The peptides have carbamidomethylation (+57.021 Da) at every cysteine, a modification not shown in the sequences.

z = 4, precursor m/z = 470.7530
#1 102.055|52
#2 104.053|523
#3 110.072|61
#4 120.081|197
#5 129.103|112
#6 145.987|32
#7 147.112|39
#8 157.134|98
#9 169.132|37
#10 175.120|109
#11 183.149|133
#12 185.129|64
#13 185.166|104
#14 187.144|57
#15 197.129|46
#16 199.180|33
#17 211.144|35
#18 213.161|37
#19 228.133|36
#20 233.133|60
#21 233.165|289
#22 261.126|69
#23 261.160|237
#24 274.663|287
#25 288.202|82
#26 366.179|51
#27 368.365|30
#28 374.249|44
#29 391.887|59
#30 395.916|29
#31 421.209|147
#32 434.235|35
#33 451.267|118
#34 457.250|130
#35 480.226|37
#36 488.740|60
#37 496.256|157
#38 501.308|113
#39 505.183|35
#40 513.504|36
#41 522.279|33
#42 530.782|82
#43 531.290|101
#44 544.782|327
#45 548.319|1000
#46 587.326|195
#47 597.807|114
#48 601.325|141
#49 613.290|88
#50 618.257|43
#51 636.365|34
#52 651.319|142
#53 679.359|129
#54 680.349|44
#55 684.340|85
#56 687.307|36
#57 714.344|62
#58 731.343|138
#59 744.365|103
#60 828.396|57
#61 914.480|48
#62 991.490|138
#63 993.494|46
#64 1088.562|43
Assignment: LFLLDHHDPIMPYLR (confidence 0.99)
Calculated monoisotopic mass: 1878.9815 Da
Precursor error: +0.8 ppm
Intensity explained: 61%
Backbone bonds with an ion: 9 of 14
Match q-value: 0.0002
Order not shown by the fragments: L1-F2, L4-D8
Interpreted peaks: y4 at 548.319 | M immonium at 104.053 | b9++ at 544.782 | a2 at 233.165 | y4++ at 274.663 | b2 at 261.160 | F immonium at 120.081 | b8++ at 496.256 | b10++ at 601.325 | b8 at 991.490 | PI-CO internal at 183.149 | y5 at 679.359 | y3 at 451.267 | y1 at 175.120 | y4-NH3 at 531.290 | y2 at 288.202 | PY internal at 261.126 | H immonium at 110.072 | LDH internal at 366.179 | b3 at 374.249 | b9 at 1088.562 | PI internal at 211.144 | DHHD internal at 505.183 | y3-NH3 at 434.235

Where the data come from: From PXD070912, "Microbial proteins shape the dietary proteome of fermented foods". The sample: material: tempeh; extract: SDS lysate, S-Trap tryptic peptides. Cleaved with trypsin. Tandem mass spectra were obtained on Orbitrap Exploris 480 by means of HCD fragmentation.